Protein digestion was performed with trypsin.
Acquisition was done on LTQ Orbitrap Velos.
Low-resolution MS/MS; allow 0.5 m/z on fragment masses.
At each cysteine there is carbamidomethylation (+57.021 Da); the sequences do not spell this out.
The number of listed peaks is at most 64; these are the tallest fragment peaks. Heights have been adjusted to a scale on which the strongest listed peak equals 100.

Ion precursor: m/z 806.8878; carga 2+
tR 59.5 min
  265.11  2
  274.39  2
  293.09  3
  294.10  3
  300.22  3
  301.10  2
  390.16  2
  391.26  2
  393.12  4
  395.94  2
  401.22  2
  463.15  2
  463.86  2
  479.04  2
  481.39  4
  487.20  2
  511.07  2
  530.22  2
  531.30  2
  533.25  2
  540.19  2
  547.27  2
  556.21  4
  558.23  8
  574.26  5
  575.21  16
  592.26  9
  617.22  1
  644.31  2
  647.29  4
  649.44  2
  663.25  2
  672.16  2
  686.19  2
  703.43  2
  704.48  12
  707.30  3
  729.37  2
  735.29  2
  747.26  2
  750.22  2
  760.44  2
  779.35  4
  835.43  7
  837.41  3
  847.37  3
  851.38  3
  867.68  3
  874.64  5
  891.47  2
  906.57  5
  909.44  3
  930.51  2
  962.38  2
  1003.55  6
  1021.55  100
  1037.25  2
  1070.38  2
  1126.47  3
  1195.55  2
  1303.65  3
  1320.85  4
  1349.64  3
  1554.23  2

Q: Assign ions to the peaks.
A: b2 (293.09); b5-H2O (574.26); b5-NH3 (575.21); b5 (592.26); y7 (704.48); b7-NH3 (729.37); y9-H2O (906.57); b8 (909.44); y10-H2O (1003.55); y10 (1021.55); y13-NH3 (1303.65); y13 (1320.85); b13-H2O (1349.64)

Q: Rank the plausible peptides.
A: YENGQPGYSGNTVVK (confidence 99%)

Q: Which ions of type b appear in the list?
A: b2, b5 and b8.